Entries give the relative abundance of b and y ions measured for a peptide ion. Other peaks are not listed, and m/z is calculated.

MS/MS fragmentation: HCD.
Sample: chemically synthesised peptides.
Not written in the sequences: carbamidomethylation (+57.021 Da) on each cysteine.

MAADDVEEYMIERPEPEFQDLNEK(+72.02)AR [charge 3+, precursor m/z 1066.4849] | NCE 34
<pre>
175.119 [0.31] (y(1))
203.085 [0.49] (b(2))
274.122 [0.20] (b(3))
389.149 [0.13] (b(4))
446.272 [0.08] (y(3))
504.176 [0.19] (b(5))
603.244 [0.05] (b(6))
689.358 [0.05] (y(5))
709.849 [0.08] (y(11)^2)
802.442 [0.45] (y(6))
900.947 [0.27] (y(14)^2)
917.469 [0.09] (y(7))
965.469 [0.21] (y(15)^2)
1022.011 [0.28] (y(16)^2)
1045.527 [0.11] (y(8))
1087.531 [0.52] (y(17)^2)
1169.063 [0.62] (y(18)^2)
1192.596 [0.17] (y(9))
1233.584 [0.52] (y(19)^2)
1298.105 [1.00] (y(20)^2)
1347.639 [0.39] (y(21)^2)
1405.153 [0.26] (y(22)^2)
1418.691 [0.33] (y(11))
1462.666 [0.25] (y(23)^2)
1498.185 [0.31] (y(24)^2)
1533.703 [0.08] (y(25)^2)
1553.661 [0.05] (b(13))
1644.786 [0.22] (y(13))
</pre>

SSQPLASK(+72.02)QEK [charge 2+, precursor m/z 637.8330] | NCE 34
<pre>
147.113 [1.00] (y(1))
175.071 [0.06] (b(2))
276.155 [0.04] (y(2))
303.130 [0.02] (b(3))
400.183 [0.01] (b(4))
404.214 [0.05] (y(3))
486.772 [0.11] (y(8)^2)
513.267 [0.02] (b(5))
604.330 [0.06] (y(4))
691.362 [0.16] (y(5))
762.399 [0.27] (y(6))
875.483 [0.16] (y(7))
972.536 [0.71] (y(8))
999.511 [0.22] (b(9))
</pre>

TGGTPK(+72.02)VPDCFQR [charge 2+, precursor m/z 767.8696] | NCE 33
<pre>
159.076 [0.39] (b(2))
175.119 [1.00] (y(1))
216.098 [0.46] (b(3))
317.146 [0.18] (b(4))
</pre>